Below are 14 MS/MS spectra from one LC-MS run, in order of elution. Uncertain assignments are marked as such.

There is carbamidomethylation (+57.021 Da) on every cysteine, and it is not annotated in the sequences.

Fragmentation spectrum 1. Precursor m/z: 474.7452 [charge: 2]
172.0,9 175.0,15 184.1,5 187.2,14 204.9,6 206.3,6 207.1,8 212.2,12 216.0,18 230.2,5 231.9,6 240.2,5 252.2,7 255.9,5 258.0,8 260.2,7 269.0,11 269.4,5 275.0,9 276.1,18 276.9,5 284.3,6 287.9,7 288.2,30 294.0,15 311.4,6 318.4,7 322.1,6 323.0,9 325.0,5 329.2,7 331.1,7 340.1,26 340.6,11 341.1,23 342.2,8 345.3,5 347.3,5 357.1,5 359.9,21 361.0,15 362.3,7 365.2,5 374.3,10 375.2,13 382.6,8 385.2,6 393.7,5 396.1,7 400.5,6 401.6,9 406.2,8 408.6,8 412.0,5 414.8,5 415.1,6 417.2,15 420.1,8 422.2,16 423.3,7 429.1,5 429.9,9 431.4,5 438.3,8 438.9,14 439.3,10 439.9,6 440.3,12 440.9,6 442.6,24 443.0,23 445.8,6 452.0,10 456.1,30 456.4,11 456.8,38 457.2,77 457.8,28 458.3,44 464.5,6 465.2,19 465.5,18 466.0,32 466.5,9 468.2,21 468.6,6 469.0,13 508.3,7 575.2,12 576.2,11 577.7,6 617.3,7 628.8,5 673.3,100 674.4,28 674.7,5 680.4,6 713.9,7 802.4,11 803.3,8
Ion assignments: y2 275.0, y3 374.3, y6 673.3, b2 276.1, b5 575.2, b5^2 288.2, b7 802.4, a3 345.3, b2-H2O or y2-NH3 258.0, precursor-H2O^2 466.0
Best candidate: M(+15.99)KPSDVQK, probability 0.50; else none of these, probability 0.50

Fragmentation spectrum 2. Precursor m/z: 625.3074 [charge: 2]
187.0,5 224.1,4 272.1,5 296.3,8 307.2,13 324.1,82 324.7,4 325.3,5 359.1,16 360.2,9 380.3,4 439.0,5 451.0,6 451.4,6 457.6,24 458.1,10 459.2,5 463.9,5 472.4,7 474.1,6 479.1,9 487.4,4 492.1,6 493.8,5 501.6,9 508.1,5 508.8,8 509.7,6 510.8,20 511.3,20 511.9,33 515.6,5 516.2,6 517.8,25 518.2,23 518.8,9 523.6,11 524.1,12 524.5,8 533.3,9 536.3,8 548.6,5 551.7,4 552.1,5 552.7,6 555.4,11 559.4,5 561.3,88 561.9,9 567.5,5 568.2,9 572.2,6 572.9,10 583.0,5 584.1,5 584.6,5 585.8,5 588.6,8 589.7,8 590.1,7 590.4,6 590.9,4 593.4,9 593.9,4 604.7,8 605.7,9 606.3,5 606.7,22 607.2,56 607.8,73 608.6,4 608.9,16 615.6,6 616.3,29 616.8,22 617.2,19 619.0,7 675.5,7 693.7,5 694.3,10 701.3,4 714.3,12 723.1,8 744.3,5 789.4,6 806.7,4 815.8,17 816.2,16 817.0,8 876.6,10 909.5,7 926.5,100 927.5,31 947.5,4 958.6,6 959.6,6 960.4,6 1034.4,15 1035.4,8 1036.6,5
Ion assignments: y4 472.4, y6 714.3, y8 926.5, b2 324.1, b4 536.3, b4-H2O 518.2, a4 508.1, precursor-H2O^2 616.3, y8 M+1 927.5
Best candidate: WHPDKNPNNK, probability 0.50; else none of these, probability 0.50

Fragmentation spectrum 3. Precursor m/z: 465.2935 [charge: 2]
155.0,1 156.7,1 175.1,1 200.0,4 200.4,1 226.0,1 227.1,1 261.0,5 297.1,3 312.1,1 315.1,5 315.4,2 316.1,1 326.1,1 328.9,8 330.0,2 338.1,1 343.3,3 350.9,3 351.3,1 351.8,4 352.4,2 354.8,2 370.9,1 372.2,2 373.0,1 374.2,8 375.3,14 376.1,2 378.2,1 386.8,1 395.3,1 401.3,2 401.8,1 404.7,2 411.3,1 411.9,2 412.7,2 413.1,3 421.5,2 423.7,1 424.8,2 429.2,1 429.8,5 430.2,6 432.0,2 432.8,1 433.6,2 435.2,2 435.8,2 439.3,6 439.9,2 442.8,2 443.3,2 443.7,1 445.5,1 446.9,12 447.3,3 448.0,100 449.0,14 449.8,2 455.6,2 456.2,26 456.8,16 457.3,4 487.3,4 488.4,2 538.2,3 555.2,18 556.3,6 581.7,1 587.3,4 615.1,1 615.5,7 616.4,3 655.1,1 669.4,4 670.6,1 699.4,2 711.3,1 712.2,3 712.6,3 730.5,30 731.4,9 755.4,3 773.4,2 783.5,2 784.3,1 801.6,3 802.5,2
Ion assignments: y3 261.0, y4 374.2, y5 487.3, y6 615.5, y7 730.5, y8^2 429.8, b2 200.0, b3 315.1, b5 556.3, b6 669.4, b8 783.5, b3-H2O 297.1, a8 755.4, precursor-H2O^2 456.2, y6 M+1 616.4, b6 M+1 670.6, y7 M+1 731.4, b8 M+1 784.3
Best candidate: AKDKILGGK, probability 0.95
Chemical formula: C41H76N12O12
Calculated monoisotopic mass: 928.5706 Da
Bond coverage: 7 of 8
Residues the ladder does not order: none

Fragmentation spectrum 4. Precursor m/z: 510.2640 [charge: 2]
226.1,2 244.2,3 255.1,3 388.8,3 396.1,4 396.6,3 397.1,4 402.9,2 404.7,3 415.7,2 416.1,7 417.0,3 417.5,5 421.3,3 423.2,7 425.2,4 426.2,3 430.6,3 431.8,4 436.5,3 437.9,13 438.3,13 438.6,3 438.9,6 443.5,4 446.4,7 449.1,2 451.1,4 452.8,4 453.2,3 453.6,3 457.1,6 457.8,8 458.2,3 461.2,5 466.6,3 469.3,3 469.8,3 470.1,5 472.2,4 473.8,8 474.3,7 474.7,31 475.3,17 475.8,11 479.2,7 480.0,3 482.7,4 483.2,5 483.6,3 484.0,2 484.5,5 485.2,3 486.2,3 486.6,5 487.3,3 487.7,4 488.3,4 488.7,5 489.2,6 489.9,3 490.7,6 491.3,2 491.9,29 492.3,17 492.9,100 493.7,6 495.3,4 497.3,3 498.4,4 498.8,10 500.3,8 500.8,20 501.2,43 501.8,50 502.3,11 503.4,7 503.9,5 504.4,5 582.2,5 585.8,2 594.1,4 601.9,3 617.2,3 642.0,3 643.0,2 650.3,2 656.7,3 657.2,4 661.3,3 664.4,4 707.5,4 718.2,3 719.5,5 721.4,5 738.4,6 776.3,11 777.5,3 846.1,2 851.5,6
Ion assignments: nothing assigned
Best candidate: not identified

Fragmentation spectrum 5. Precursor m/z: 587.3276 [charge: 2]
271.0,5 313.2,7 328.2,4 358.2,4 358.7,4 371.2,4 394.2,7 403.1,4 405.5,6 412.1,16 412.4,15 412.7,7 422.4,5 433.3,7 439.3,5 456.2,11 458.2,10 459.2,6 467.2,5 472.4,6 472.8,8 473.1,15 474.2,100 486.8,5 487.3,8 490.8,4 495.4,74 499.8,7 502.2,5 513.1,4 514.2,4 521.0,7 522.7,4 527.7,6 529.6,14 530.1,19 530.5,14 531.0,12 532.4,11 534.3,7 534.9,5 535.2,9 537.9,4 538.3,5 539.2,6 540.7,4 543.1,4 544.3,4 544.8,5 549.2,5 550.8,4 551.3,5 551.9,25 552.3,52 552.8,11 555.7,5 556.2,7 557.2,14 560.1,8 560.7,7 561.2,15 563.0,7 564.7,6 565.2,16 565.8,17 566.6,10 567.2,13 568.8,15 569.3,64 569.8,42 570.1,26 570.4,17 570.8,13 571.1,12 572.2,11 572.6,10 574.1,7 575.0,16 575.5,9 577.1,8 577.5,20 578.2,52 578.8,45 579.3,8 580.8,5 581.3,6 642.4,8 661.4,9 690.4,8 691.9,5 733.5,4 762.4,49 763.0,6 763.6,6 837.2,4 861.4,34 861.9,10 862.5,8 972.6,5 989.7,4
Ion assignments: y3 403.1, y4 532.4, y5 661.4, y6 762.4, y7 861.4, y8 989.7, y9^2 552.3, b3 313.2, b4 412.1, b6 642.4, y4-H2O 514.2, b4-H2O 394.2, y8^2 or b5-H2O 495.4, precursor-H2O^2 578.2
Best candidate: ALKVTEEVER, probability 0.95
Chemical formula: C50H88N14O18
Calculated monoisotopic mass: 1172.6401 Da
Bond coverage: 7 of 9
Residues the ladder does not order: V8-R10

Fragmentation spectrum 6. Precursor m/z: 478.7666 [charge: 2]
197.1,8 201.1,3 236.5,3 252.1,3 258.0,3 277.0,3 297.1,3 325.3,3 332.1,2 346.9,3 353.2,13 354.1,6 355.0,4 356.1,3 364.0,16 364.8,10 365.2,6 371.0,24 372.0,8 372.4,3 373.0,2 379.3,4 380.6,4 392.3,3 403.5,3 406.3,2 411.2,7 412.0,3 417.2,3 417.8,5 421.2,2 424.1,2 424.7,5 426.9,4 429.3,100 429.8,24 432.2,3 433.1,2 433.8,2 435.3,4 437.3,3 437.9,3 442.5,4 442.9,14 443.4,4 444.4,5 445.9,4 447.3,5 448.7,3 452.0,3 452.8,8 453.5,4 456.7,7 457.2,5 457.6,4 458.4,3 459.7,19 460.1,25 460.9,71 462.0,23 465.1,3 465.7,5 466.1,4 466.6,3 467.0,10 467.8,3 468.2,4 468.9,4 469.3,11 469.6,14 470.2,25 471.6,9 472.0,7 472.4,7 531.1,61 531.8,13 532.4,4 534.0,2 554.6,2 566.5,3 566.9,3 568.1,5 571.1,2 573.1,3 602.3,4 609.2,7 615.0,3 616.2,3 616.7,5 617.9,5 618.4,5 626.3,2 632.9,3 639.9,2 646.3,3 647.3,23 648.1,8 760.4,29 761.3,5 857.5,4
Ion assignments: nothing assigned
Best candidate: no peptide assigned

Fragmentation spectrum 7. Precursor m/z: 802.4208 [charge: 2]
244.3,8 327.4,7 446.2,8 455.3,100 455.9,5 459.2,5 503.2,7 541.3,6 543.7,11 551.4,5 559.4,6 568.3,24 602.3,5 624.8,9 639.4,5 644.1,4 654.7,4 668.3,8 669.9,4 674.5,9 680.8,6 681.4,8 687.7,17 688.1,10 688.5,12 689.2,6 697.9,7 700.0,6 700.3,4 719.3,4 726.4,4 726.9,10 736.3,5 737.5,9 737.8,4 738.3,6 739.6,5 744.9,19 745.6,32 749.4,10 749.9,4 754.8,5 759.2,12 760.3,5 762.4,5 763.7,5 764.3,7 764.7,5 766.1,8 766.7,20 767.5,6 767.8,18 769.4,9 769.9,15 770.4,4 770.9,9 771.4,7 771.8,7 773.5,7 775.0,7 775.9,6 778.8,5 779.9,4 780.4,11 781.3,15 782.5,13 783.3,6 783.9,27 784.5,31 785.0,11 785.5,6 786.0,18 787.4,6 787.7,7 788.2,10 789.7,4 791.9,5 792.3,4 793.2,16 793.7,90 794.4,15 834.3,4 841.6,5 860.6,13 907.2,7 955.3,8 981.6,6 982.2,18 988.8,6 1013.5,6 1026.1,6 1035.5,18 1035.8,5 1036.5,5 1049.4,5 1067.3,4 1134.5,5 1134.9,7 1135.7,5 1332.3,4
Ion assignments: y7 834.3, y9 1035.5, y10 1134.5, b2 244.3, b5-H2O 551.4, b6-NH3 639.4, a5 541.3, precursor-H2O^2 793.7
Best candidate: QDIIVSNSEDKSIR, probability 0.60; else none of these, probability 0.40

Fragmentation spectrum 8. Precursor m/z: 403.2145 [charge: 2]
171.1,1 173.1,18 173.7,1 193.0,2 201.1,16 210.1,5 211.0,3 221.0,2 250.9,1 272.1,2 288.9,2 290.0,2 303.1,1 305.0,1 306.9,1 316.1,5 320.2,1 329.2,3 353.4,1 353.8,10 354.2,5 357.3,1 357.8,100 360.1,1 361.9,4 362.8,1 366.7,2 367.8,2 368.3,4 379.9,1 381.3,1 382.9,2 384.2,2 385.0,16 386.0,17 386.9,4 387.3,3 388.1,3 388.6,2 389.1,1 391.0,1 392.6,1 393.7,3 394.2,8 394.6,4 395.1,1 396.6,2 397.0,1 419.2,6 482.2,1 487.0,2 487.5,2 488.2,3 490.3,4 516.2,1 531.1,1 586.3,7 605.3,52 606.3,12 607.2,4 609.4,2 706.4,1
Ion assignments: y2 272.1, y3 419.2, y4 490.3, y5 605.3, b2 201.1, b3 316.1, a2 173.1, precursor-H2O^2 394.2, y5 M+1 606.3
Best candidate: SIDAFPR, probability 0.65; else none of these, probability 0.35

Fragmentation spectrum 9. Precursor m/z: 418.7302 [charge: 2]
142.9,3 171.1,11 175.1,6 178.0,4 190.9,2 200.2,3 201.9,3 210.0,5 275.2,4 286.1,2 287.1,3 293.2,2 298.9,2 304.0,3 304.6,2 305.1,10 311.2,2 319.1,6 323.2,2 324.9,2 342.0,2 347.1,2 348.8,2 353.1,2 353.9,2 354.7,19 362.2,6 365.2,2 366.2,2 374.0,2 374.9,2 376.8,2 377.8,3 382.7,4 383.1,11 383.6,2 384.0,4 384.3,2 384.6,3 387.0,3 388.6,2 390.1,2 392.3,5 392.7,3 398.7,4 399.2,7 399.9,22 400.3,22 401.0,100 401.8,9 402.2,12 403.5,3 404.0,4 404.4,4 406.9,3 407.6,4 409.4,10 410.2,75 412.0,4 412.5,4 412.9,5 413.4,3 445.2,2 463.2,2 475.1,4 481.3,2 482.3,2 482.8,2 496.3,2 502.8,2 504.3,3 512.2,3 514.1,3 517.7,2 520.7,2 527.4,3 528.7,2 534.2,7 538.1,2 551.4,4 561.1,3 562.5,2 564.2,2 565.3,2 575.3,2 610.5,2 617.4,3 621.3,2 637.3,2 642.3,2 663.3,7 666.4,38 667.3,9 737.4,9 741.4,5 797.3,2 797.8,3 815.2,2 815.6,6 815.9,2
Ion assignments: y3 347.1, y4 404.4, y5 551.4, y6 666.4, y7 737.4, b2 171.1, y6 M+1 667.3
Best candidate: VADFGLSK, probability 0.50; else none of these, probability 0.50

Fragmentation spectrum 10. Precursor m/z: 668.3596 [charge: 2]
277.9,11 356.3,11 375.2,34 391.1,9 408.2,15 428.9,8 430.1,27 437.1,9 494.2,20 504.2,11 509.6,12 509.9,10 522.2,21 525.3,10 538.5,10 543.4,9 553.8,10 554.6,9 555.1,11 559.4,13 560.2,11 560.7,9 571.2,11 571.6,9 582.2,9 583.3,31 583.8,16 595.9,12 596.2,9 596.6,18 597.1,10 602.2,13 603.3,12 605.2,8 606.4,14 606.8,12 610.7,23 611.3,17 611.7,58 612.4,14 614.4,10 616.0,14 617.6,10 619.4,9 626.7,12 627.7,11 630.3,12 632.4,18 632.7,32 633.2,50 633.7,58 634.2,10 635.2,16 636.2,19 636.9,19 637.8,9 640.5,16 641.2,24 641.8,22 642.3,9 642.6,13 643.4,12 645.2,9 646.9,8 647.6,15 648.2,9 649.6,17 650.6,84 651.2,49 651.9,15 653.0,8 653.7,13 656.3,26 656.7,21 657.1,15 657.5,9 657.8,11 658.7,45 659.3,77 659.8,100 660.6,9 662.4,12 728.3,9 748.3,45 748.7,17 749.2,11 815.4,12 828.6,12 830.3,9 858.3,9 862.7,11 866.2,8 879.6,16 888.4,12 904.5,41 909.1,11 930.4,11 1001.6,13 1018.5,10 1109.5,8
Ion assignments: y5 635.2, y6 748.3, y6^2 375.2, y8 904.5, y9 1018.5, y10^2 583.3, y11^2 611.7, b8 815.4, b9 930.4, precursor-H2O^2 659.8
Best candidate: LGFNGVLNDKMK, probability 0.95
Chemical formula: C59H98N16O17S
Calculated monoisotopic mass: 1334.7017 Da
Bond coverage: 8 of 11
Residues the ladder does not order: G5-V6, K10-K12

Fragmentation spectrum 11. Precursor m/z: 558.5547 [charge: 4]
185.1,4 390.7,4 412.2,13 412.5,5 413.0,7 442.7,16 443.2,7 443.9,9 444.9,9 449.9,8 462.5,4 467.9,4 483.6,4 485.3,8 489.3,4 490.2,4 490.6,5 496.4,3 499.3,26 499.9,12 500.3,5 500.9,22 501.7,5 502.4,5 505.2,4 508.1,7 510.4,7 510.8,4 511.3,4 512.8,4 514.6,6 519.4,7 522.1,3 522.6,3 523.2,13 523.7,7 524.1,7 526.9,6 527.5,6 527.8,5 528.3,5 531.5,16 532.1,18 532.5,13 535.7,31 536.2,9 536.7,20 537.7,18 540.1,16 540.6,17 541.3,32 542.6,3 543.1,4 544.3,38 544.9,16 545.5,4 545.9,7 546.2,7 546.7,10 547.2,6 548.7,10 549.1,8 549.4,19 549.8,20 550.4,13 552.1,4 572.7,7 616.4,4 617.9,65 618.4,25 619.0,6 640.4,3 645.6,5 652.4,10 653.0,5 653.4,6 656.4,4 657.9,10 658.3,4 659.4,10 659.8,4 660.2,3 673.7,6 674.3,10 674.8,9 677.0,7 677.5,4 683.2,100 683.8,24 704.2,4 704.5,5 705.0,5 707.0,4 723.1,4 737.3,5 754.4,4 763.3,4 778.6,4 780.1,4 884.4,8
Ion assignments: nothing assigned
Best candidate: none found

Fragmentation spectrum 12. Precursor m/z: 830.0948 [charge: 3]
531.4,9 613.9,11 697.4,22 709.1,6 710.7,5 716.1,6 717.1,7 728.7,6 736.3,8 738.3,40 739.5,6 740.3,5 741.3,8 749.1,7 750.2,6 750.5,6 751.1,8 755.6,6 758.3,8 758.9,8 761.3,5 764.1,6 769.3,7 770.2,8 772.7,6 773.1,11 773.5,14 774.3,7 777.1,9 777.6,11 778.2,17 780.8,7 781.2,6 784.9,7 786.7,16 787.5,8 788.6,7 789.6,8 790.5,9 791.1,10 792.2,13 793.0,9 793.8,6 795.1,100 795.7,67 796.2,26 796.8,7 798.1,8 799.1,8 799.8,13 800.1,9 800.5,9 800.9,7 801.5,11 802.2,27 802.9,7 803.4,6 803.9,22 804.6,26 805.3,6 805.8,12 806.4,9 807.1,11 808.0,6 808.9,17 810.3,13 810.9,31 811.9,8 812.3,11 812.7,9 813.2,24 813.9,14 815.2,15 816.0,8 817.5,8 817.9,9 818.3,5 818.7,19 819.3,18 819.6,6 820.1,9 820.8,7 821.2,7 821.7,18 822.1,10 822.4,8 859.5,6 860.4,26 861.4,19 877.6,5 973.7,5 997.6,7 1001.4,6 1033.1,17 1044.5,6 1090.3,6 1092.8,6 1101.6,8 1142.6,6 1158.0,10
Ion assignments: y4 531.4, y6 773.5, y7 860.4, y8 973.7, b8 786.7, b12^2 613.9, b16^2 815.2, b22^2 1158.0
Best candidate: DTSKGALLVNNLDSSISNQELNR, probability 0.60; else none of these, probability 0.40

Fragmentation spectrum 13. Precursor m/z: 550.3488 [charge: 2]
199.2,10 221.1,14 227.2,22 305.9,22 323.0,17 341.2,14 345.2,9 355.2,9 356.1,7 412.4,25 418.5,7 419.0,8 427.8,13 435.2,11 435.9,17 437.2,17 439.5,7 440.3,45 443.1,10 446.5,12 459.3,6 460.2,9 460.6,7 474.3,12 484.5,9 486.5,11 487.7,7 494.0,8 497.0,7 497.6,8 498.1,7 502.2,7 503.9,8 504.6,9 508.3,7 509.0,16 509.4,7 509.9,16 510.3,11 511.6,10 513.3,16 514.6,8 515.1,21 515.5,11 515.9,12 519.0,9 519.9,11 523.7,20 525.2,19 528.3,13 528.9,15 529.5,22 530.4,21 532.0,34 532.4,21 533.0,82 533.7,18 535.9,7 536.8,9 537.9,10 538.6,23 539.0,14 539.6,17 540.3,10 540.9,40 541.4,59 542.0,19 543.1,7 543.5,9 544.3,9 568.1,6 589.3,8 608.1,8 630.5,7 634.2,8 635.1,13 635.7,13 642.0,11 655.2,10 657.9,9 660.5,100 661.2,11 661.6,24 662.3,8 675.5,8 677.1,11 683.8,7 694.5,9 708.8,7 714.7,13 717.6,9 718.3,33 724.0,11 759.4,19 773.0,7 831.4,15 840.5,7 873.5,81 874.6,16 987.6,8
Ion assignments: y6 660.5, y7 759.4, y8 873.5, y9^2 494.0, b2 227.2, b3 341.2, b4 440.3, b8 840.5, b7-H2O 675.5, a2 199.2, a5 509.4, precursor-H2O^2 541.4, y8 M+1 874.6
Best candidate: ILNVPVGFLK, probability 0.70; else none of these, probability 0.30

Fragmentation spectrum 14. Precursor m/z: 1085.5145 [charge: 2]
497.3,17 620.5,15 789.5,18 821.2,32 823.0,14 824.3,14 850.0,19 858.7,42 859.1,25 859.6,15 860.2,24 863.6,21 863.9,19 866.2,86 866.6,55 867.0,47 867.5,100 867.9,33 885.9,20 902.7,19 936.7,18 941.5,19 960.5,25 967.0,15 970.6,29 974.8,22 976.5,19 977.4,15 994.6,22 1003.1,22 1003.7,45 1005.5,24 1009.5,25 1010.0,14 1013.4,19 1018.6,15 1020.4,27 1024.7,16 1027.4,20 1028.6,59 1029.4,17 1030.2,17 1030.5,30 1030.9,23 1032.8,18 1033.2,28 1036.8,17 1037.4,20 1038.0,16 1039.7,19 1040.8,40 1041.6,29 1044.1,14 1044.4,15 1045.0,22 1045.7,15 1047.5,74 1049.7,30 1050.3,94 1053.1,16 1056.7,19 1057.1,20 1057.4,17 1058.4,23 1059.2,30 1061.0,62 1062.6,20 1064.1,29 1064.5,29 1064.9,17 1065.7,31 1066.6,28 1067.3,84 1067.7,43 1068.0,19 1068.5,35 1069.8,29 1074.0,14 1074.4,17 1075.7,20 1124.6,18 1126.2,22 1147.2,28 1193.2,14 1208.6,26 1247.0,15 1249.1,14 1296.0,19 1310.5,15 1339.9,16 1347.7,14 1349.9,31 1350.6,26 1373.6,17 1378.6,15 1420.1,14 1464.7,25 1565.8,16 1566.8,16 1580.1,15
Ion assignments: nothing assigned
Best candidate: unknown

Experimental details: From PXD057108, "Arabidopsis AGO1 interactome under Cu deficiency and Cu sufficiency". Organism of origin: Arabidopsis thaliana. Recorded for this sample: strain: Col-0; material: seedlings; time: 12 days growth; extract: Strep-Tactin affinity purification of TST-AGO1 complexes. Digest: trypsin. MS2 spectra: CID, acquired on Orbitrap Fusion. Fragments were measured at unit resolution, so match them within 0.5 m/z.